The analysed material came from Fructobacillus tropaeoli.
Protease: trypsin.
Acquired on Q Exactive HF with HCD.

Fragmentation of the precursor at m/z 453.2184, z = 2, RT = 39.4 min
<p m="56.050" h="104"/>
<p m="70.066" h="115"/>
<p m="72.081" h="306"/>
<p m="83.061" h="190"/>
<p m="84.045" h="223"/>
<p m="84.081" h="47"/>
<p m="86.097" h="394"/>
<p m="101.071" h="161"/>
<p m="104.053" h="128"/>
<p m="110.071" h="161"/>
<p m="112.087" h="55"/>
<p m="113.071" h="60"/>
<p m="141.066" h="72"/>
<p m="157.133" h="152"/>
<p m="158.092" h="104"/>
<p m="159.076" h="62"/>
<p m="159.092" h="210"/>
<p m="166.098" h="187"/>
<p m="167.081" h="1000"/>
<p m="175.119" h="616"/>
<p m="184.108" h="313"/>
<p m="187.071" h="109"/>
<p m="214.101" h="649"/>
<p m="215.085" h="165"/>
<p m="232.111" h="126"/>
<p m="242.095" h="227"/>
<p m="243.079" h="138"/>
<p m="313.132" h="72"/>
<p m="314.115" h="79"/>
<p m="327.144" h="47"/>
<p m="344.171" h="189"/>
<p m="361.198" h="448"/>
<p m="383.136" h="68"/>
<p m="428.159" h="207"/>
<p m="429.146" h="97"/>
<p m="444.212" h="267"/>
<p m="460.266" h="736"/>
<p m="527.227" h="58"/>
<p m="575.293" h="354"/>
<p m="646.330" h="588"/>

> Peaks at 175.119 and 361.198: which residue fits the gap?
The gap is 186.079, which matches tryptophan (W), residue mass 186.079.

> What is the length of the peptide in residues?
Its length is 7 residues.

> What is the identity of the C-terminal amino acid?
That is arginine (R).

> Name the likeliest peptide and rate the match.
QMADVWR
Confidence: confident

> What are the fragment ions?
175.119 is y1; 361.198 is y2; 460.266 is y3; 575.293 is y4; 646.330 is y5; 158.092 is y1-NH3; 344.171 is y2-NH3; 242.095 is b2-H2O; 243.079 is b2-NH3; 313.132 is b3-H2O; 314.115 is b3-NH3; 428.159 is b4-H2O; 429.146 is b4-NH3; 527.227 is b5-H2O; 101.071 is a1; 232.111 is a2; 444.212 is prec-H2O++; 159.076 is internal AD-CO; 187.071 is internal AD; 72.081 is Imm-V; 84.045 is Imm-Q-NH3; 104.053 is Imm-M; 112.087 is Imm-R-NH3; 159.092 is Imm-W